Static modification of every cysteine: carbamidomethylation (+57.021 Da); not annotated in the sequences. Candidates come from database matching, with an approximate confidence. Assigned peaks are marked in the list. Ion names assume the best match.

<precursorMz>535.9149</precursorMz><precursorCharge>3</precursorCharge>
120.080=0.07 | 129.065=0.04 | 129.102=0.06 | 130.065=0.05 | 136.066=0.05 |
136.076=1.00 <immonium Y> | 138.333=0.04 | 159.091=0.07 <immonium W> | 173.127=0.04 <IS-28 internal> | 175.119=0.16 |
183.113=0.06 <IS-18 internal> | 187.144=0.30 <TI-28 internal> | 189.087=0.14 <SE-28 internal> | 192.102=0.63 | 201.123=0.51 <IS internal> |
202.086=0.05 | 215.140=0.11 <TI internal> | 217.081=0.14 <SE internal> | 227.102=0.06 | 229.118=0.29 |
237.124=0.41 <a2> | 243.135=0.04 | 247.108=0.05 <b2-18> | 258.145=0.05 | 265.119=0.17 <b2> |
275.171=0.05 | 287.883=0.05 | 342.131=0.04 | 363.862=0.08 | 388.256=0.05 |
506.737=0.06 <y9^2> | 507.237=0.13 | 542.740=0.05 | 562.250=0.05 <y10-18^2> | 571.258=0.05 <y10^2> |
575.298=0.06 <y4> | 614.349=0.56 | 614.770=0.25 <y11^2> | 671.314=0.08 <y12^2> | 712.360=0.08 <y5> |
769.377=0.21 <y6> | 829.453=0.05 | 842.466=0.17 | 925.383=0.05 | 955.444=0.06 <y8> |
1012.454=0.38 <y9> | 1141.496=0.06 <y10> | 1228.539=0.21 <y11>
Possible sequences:
1) YTISEGGEGHRDWV	0.99
Theoretical neutral mass: 1604.7219 Da
Backbone bonds with an ion: 8 of 13
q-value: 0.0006
Source protein: Small ribosomal subunit protein RACK1z (RACK1A, O24456)
Location: 140-153
Protein's organism: Arabidopsis thaliana
Precursor neutral mass: 1604.723 Da
Peptide ends: one end was not made by the enzyme
Order not shown by the fragments: Y1-T2, G7-E8, R11-V14

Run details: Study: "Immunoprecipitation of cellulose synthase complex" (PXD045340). The sample comes from Arabidopsis thaliana. Sample conditions: material: seedlings; genotype: expressing LTi6b-GFP; treatment: control bait LTi6b-GFP; time: 10 days old; extract: GFP-Trap immunoprecipitation, on-bead trypsin digest. Protein digestion was performed with trypsin. Instrument used: Q Exactive. Fragmentation used: HCD.